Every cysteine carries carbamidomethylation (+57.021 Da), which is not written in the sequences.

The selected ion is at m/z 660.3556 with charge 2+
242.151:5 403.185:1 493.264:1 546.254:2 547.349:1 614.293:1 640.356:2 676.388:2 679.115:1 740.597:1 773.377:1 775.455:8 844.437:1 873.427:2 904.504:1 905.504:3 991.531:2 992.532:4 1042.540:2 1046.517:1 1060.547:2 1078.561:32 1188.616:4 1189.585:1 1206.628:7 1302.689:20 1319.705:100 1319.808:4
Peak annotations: 547.349 -> y4, 676.388 -> y5 +E, 775.455 -> y6 +V, 904.504 -> y7 +E, 991.531 -> y8 +S, 1078.561 -> y9 +S, 1206.628 -> y10 +Q, 242.151 -> b2 +LQ, 773.377 -> b7, 1060.547 -> y9-H2O, 1188.616 -> y10-H2O, 1189.585 -> y10-NH3, 1319.705 -> prec, 403.185 -> SSEV internal
Candidates, best first: {"LQSSEVEVK(+86.04)SK": "85%"}
Elemental formula: C56H98N14O22; Precursor error: -1.0 ppm; Intensity explained: 79%; Bond coverage: 7 of 10; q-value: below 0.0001; Measured neutral mass: 1318.697 Da; Residues whose order the peaks leave open: V8-K11

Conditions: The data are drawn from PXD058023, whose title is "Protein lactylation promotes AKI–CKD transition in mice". The sample originates from Mus musculus. Enzyme used for proteolysis: trypsin. MS used: timsTOF Pro. The software merged each recognised isotope cluster into one peak at charge 1.